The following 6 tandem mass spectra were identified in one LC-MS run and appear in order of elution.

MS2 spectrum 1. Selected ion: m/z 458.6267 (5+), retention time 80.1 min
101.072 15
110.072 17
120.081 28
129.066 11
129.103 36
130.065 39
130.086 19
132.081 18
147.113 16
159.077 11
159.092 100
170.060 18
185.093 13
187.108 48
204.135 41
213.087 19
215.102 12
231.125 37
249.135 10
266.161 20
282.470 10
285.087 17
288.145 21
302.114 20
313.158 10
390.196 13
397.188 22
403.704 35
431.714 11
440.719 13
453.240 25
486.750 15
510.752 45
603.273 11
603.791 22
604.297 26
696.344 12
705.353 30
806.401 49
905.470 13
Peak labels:
- 101.072: imm(Q)
- 110.072: imm(H)
- 120.081: imm(F)
- 129.103: y1-18
- 130.086: y1-17
- 147.113: y1
- 159.077: int. TG
- 159.092: y4^3
- 185.093: int. PD-28
- 187.108: y2-17
- 204.135: y2
- 213.087: int. PD
- 215.102: int. DV
- 249.135: b2-17
- 266.161: b2
- 302.114: int. WD
- 313.158: b5^2
- 390.196: b7-18^2
- 403.704: y7^2
- 440.719: b8-18^2
- 453.240: y8^2
- 510.752: y9^2
- 603.791: y10^2
- 604.297: y10^2+i
- 696.344: b6
- 705.353: y6
- 806.401: y7
- 905.470: y8
Rank 1: KHPDFATTGQWDVTTERDGK
Assignment confidence: secure, 99%
Not ruled out: none in contention

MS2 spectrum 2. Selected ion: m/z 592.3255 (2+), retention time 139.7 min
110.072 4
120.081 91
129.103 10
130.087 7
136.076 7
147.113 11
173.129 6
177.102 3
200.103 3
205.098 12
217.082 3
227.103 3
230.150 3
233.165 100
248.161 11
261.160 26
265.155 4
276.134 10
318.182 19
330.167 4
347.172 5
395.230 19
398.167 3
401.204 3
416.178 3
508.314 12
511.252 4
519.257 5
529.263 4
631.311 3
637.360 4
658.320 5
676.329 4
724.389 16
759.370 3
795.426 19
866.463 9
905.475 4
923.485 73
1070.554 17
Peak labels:
- 120.081: imm(F)
- 129.103: y1-18
- 130.087: y1-17
- 147.113: y1
- 177.102: int. FG-28
- 200.103: int. GAA
- 205.098: int. FG
- 217.082: int. SE
- 230.150: y2-18
- 233.165: a2
- 248.161: y2
- 261.160: b2
- 276.134: int. FGA
- 318.182: b3
- 330.167: int. SEL
- 347.172: int. FGAA
- 395.230: y3
- 401.204: int. ASEL
- 508.314: y4
- 637.360: y5
- 658.320: b7-18
- 676.329: b7
- 724.389: y6
- 795.426: y7
- 866.463: y8
- 905.475: y9-18
- 923.485: y9
- 1070.554: y10
Rank 1: IFGAASELFTK
Assignment confidence: secure, 99%
Not ruled out: none in contention

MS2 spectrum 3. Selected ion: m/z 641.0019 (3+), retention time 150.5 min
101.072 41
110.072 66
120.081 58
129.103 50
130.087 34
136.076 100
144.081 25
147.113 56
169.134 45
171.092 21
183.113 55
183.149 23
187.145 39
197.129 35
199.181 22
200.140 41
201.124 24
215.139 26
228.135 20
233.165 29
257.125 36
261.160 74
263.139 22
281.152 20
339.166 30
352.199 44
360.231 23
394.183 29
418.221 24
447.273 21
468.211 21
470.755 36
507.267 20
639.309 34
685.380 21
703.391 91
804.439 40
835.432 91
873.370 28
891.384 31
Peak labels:
- 101.072: a1
- 110.072: imm(H)
- 136.076: imm(Y)
- 169.134: int. PV-28
- 187.145: int. LT-28
- 197.129: int. PV
- 200.140: a2
- 215.139: int. LT
- 228.135: b2
- 257.125: y2
- 339.166: b3-17
- 352.199: y6^2
- 394.183: y3
- 447.273: int. PVLH
- 468.211: b4-17
- 507.267: y4
- 685.380: y6-18
- 703.391: y6
- 804.439: y7
- 873.370: b7-18
- 891.384: b7
Rank 1: QVQEYQDLLTPVLHHT
Assignment confidence: probable, 90%
Not ruled out: none in contention

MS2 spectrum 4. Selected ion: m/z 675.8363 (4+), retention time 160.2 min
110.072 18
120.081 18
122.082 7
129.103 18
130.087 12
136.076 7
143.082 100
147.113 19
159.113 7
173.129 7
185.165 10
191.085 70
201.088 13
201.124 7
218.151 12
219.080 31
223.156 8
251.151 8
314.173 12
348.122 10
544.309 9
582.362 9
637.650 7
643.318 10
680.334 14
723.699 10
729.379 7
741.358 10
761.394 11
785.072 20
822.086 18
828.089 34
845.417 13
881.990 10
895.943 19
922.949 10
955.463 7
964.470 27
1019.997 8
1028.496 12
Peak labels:
- 110.072: imm(H)
- 120.081: imm(F)
- 129.103: y1-18
- 130.087: y1-17
- 147.113: y1
- 191.085: a2
- 201.088: int. EA
- 201.124: y2-17
- 218.151: y2
- 219.080: b2
- 314.173: int. EAL
- 348.122: b3
- 544.309: y10^2
- 582.362: y6
- 643.318: y17^3
- 723.699: y19^3
- 761.394: y20^3
- 785.072: y21^3
- 828.089: y22^3
- 845.417: y15^2
- 895.943: y16^2
- 955.463: y17-18^2
- 964.470: y17^2
- 1019.997: y18-17^2
- 1028.496: y18^2
Rank 1: SMEALLQHTSEQEEMRAFPGPLAK
Assignment confidence: secure, 99%
Not ruled out: none in contention

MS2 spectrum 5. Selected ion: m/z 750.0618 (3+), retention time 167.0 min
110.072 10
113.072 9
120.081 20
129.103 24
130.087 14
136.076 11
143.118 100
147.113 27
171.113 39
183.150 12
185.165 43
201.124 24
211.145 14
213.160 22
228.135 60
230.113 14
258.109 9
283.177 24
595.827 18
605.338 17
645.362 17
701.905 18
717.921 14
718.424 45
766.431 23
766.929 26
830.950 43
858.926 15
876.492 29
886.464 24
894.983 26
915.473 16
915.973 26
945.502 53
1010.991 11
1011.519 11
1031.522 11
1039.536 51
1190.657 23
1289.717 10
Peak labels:
- 129.103: y1-18
- 130.087: y1-17
- 143.118: a2
- 147.113: y1
- 171.113: b2
- 185.165: int. LV-28
- 213.160: int. LV
- 228.135: b3
- 230.113: int. TQ
- 258.109: int. QE
- 595.827: y12^2
- 605.338: y6
- 645.362: y13^2
- 701.905: y14^2
- 718.424: y7
- 766.431: y15^2
- 766.929: y15^2+i
- 830.950: y16^2
- 876.492: y9
- 886.464: y17-17^2
- 894.983: y17^2
- 945.502: y18^2
- 1039.536: y20^2
- 1190.657: y12
- 1289.717: y13
Rank 1: GIGMTQEELVSNLGTIARSGSK
Assignment confidence: secure, 99%
Not ruled out: none in contention

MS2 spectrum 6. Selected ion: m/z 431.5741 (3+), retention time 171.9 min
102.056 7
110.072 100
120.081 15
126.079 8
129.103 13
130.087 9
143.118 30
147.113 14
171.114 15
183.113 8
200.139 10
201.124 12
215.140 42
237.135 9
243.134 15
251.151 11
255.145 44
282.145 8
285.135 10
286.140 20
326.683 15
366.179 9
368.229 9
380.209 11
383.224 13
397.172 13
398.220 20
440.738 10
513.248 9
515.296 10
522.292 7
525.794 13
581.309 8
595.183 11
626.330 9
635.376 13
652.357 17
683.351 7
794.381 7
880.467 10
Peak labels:
- 102.056: imm(E)
- 110.072: imm(H)
- 120.081: imm(F)
- 143.118: int. GL-28
- 171.114: int. GL
- 215.140: a2
- 237.135: y2-18
- 243.134: b2
- 251.151: int. IH
- 255.145: y2
- 282.145: b3-18
- 285.135: int. HF
- 286.140: int. GLD
- 326.683: y5^2
- 366.179: int. DIH
- 368.229: y3
- 383.224: y6^2
- 398.220: int. IHF
- 440.738: y7^2
- 513.248: int. DIHF
- 515.296: y4
- 525.794: y9^2
- 581.309: y10-18^2
- 652.357: y5
- 880.467: y7
Rank 1: IEGLDIHFIHV
Assignment confidence: secure, 99%
Not ruled out: none in contention

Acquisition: The biological source of the sample is Homo sapiens. The method of fragmentation was HCD.